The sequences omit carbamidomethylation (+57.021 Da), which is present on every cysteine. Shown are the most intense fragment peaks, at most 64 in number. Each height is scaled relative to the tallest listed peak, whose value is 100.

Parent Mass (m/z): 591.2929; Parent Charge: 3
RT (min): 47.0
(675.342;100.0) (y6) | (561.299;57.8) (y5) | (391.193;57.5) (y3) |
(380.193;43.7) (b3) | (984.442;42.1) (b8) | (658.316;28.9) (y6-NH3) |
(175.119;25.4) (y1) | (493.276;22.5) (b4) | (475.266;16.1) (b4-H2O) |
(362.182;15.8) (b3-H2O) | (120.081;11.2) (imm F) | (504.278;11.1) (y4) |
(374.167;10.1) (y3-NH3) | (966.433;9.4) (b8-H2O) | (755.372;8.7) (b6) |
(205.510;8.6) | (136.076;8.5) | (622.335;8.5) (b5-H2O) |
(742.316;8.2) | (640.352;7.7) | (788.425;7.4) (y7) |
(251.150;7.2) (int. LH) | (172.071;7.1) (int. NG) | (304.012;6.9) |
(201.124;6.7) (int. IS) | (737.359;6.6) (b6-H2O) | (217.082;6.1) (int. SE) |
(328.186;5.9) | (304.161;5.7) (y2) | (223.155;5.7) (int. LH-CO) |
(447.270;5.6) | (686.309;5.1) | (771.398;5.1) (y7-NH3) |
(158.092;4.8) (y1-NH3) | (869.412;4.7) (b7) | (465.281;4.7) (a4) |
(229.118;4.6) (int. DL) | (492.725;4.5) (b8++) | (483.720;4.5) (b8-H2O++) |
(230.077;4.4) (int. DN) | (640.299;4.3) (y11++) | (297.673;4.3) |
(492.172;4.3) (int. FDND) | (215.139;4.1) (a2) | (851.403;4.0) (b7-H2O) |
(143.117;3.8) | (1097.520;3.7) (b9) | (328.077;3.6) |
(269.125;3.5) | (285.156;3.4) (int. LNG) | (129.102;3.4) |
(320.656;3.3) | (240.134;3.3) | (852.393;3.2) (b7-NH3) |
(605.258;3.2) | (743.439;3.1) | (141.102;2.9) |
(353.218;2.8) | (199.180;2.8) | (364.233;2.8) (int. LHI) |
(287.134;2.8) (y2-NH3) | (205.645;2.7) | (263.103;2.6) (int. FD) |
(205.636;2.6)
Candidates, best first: {"ELHIFDNDLNGISER": 0.99}
Theoretical neutral mass: 1770.8537 Da
Error: +1.8 ppm
Matched intensity: 85%
Taxon: Homo sapiens
Observed mass: 1770.857 Da

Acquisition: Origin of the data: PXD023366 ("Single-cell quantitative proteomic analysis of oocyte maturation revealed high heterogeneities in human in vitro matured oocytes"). The sample derives from Homo sapiens. Conditions of this sample: material: oocyte (single cell); time: germinal vesicle stage; treatment: none (immature). Digestion protease: trypsin. The instrument was Q Exactive HF, and the fragmentation method was HCD.